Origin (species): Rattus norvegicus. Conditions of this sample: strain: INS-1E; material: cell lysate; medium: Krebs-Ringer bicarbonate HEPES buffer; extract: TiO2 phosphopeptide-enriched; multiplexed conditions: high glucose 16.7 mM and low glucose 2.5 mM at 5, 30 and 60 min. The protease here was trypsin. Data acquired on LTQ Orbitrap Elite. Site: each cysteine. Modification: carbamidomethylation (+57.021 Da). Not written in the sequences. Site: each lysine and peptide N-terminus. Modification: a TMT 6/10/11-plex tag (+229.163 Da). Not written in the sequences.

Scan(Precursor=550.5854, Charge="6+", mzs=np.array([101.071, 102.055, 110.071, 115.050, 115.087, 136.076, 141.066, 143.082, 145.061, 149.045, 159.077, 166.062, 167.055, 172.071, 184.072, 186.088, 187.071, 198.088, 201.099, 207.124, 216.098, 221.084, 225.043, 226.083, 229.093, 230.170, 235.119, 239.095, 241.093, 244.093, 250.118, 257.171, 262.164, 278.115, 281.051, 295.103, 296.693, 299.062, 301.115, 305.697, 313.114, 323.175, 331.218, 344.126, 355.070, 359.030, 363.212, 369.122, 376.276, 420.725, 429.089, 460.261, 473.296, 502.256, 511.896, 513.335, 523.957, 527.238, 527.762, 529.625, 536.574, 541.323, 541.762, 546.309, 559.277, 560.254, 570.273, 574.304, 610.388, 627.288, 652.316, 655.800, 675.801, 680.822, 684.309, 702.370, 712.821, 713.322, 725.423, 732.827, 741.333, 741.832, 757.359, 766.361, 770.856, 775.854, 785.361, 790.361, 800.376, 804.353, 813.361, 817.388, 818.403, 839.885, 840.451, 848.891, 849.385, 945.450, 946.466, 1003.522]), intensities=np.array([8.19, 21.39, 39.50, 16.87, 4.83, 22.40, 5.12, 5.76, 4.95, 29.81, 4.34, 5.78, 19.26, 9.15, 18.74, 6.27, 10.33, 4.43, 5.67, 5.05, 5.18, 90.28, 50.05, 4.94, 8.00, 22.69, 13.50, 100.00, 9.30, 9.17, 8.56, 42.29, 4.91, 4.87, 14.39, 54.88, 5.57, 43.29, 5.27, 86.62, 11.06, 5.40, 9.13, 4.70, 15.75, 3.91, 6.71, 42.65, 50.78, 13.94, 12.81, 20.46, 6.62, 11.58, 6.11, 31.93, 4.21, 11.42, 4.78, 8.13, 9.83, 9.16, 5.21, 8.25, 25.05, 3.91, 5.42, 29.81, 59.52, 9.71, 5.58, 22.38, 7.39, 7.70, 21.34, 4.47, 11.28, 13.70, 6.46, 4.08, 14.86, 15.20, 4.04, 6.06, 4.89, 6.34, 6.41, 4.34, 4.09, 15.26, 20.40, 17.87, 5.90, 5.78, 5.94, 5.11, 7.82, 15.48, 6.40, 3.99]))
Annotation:
| m/z | ion |
|---|---|
| 376.276 | y1 +K |
| 513.335 | y2 +H |
| 257.171 | y2(2+) |
| 610.388 | y3 +P |
| 305.697 | y3(2+) |
| 363.212 | y4(2+) +D |
| 420.725 | y5(2+) +D |
| 502.256 | y6(2+) +Y |
| 559.277 | y7(2+) +N |
| 652.316 | y9(2+) +GE |
| 680.822 | y10(2+) +G |
| 766.361 | y13(2+) +GGG |
| 331.218 | b1 +T |
| 460.261 | b2 +E |
| 574.304 | b3 +N |
| 702.370 | b5 +AG |
| 817.388 | b6 +D |
| 945.450 | b7 +Q |
| 541.762 | b8(2+) +H |
| 570.273 | b9(2+) +G |
| 627.288 | b11(2+) +GG |
| 655.800 | b12(2+) +G |
| 684.309 | b13(2+) +G |
| 712.821 | b14(2+) +G |
| 741.333 | b15(2+) +G |
| 813.361 | b17(2+) +SG |
| 675.801 | b13-17(2+) |
| 732.827 | b15-17(2+) |
| 804.353 | b17-18(2+) |
| 546.309 | a3 |
| 115.050 | int GG |
| 115.087 | int AA-28 |
| 143.082 | int AA |
| 145.061 | int GS |
| 159.077 | int GE-28 |
| 172.071 | int GGG |
| 186.088 | int NA |
| 187.071 | int GE |
| 198.088 | int SGA-18 |
| 207.124 | int PH-28 |
| 216.098 | int SGA |
| 226.083 | int EN-18 |
| 229.093 | int GGGG |
| 235.119 | int PH |
| 244.093 | int EN |
| 250.118 | int NY-28 |
| 278.115 | int NY |
| 301.115 | int GDQ |
| 101.071 | imm. Q |
| 102.055 | imm. E |
| 110.071 | imm. H |
| 136.076 | imm. Y |
| 230.170 | tag ion |
| 713.322 | b14(2+) iso1 |
| 741.832 | b15(2+) iso1 |
Peptide call: TENAGDQHGGGGGGGSGAAGGGGGENYDDPHK
Estimated confidence: 99%
Theoretical neutral mass: 3297.4673 Da
Explained intensity: 55%
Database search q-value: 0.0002
Measured neutral mass: 3297.469 Da